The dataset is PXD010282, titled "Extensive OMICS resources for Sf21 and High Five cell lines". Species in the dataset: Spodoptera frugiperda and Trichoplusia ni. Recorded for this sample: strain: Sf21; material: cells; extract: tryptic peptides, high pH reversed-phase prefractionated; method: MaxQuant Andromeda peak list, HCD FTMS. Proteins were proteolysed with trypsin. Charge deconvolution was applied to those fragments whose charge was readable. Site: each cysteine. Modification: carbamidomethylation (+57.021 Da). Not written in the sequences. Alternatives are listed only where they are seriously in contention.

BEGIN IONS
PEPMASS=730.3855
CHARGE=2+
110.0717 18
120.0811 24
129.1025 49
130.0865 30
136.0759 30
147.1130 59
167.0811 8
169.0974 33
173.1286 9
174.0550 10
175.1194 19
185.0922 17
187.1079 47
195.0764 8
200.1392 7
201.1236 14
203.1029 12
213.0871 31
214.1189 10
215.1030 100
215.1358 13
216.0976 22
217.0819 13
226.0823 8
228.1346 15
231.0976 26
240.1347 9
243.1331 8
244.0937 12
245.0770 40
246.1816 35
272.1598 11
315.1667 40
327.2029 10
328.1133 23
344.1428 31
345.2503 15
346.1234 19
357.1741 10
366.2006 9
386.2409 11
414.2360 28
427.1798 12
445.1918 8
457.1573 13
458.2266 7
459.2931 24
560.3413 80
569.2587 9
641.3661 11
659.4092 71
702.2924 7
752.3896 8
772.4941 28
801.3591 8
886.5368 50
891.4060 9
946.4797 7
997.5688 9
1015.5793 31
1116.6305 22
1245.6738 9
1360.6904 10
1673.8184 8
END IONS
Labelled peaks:
129.1025 → y1-H2O
130.0865 → y1-NH3
147.1130 → y1
173.1286 → int VT-CO
187.1079 → a2
200.1392 → int NL-CO
201.1236 → int VT
203.1029 → int ET-CO
213.0871 → int ET-H2O
214.1189 → int NV
215.1030 → b2
216.0976 → int TN
217.0819 → int DE-CO
226.0823 → int EN-H2O
228.1346 → int NL
231.0976 → int ET
244.0937 → int EN
245.0770 → int DE
246.1816 → y2
315.1667 → int VTN
327.2029 → int NLV
328.1133 → int DET-H2O
344.1428 → b3
345.2503 → y3
346.1234 → int DET
414.2360 → int VTNV
427.1798 → b4-H2O
445.1918 → b4
458.2266 → int TENL
459.2931 → y4
560.3413 → y5
659.4092 → y6
772.4941 → y7
801.3591 → b7
886.5368 → y8
997.5688 → y9-H2O
1015.5793 → y9
1116.6305 → y10
1245.6738 → y11
1360.6904 → y12
Proposed sequence: VDETENLVTNVVK
Probability: 99%
Formula: C62H106N16O24
Mass error: -0.1 ppm
Explained intensity: 78%
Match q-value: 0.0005
Residues the ladder does not order: none